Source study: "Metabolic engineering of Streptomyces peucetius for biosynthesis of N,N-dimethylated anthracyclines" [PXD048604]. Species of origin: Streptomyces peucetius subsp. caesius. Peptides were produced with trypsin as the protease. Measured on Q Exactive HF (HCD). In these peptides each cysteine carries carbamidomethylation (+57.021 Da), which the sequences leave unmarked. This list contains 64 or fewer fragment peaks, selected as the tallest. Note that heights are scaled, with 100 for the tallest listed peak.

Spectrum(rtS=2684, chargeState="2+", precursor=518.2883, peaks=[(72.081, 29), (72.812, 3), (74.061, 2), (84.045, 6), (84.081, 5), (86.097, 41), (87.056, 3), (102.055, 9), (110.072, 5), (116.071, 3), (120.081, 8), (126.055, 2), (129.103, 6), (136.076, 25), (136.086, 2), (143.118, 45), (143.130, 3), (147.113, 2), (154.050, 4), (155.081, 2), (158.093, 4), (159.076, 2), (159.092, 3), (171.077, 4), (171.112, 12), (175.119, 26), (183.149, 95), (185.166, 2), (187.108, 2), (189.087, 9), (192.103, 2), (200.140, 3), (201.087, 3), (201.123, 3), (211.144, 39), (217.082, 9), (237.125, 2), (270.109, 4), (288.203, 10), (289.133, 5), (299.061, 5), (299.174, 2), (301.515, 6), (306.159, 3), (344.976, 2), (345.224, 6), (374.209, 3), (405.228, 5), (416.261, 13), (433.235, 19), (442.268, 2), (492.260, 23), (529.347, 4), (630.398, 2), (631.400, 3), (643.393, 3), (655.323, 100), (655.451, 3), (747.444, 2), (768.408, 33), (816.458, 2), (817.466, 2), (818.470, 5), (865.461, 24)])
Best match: AVPLYSVMR (near certain, 99%)
Modified residues: none
Calculated monoisotopic mass: 1034.5583 Da
Bonds covered: 7 of 8
Protein match: histidine kinase (OGH68_12040, A0ABY6I571)
Location: 217-225
Species: Streptomyces peucetius
Assignments: {"y5": 655.323, "internal-PL-CO": 183.149, "a2": 143.118, "immonium L/I": 86.097, "internal-PL": 211.144, "y6": 768.408, "immonium V": 72.081, "y1": 175.119, "immonium Y": 136.076, "y7": 865.461, "y4": 492.260, "y7++": 433.235, "b2": 171.112, "y3": 405.228, "y2-NH3": 289.133, "y1-NH3": 158.093, "internal-PLY": 374.209, "y2": 306.159, "internal-SV": 187.108}